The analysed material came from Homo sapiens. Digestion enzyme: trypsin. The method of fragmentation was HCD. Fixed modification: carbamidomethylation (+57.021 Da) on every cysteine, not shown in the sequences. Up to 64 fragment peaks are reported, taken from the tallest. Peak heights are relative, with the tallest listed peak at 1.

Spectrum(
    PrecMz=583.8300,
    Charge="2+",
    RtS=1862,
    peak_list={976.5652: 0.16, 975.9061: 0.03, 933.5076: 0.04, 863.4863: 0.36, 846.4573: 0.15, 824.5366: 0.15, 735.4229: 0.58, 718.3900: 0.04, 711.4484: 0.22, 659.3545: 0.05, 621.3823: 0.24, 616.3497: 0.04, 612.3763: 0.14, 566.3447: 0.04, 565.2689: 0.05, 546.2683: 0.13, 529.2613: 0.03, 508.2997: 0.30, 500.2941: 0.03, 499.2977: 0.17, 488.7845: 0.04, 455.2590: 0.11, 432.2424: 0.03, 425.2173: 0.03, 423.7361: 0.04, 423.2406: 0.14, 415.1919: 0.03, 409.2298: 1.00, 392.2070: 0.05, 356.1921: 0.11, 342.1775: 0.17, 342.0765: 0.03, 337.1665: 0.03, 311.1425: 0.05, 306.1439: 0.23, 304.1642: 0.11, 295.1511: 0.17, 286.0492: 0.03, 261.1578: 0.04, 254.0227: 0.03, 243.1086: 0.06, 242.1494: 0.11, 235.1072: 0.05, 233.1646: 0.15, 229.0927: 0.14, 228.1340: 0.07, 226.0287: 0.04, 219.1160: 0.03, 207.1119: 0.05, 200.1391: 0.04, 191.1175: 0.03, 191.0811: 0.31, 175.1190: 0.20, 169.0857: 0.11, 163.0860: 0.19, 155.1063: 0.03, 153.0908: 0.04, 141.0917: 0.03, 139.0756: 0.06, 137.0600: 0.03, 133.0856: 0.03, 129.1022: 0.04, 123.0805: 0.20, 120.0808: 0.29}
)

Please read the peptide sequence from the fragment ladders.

Precursor at m/z 583.8300 and 2+, hence neutral mass 1165.645 Da.

y ions in order from the C-terminus, measured from water plus a proton (19.018):
y1 175.1190: +156.1012 = R
y3 409.2298: +234.1108 = maybe A + Y, or F + S, or H + P; order not shown
y4 508.2997: +99.0699 = V
y5 621.3823: +113.0826 = L/I
y6 735.4229: +114.0406 = N
y7 863.4863: +128.0634 = Q
y8 976.5652: +113.0789 = L/I
Going from the last y ion to the whole peptide (MH+): 190.09 = F with the terminal +43.01

b series | from N-terminus | start H+ (1.007):
b1 191.0811: +190.0738 = F with the terminal +43.01
b2 304.1642: +113.0831 = L/I
b4 546.2683: +242.1041 = maybe N + Q; order not shown
b5 659.3545: +113.0862 = L/I

These singly charged ions give only part of the sequence: [Carbamyl]-FLQNLV{234.1108}R. I and L are not distinguished.

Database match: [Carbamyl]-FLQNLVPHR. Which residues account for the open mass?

Gap 234.1108 -> PH (234.112)
Total: 1165.636 Da calculated, 1165.645 Da from the precursor.

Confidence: 0.90
Fragment matches:
* 175.12 = y1
* 409.23 = y3
* 508.30 = y4
* 621.38 = y5
* 735.42 = y6
* 863.49 = y7
* 432.24 = y7++
* 976.57 = y8
* 488.78 = y8++
* 191.08 = b1
* 304.16 = b2
* 546.27 = b4
* 659.35 = b5
* 295.15 = y2-NH3
* 392.21 = y3-NH3
* 718.39 = y6-NH3
* 846.46 = y7-NH3
* 423.74 = y7-NH3++
* 415.19 = b3-NH3
* 163.09 = a1
* 200.14 = int NL-CO
* 228.13 = int NL
* 242.15 = int LQ
* 243.11 = int QN
* 356.19 = int LQN
* 455.26 = int QNLV
* 120.08 = imm F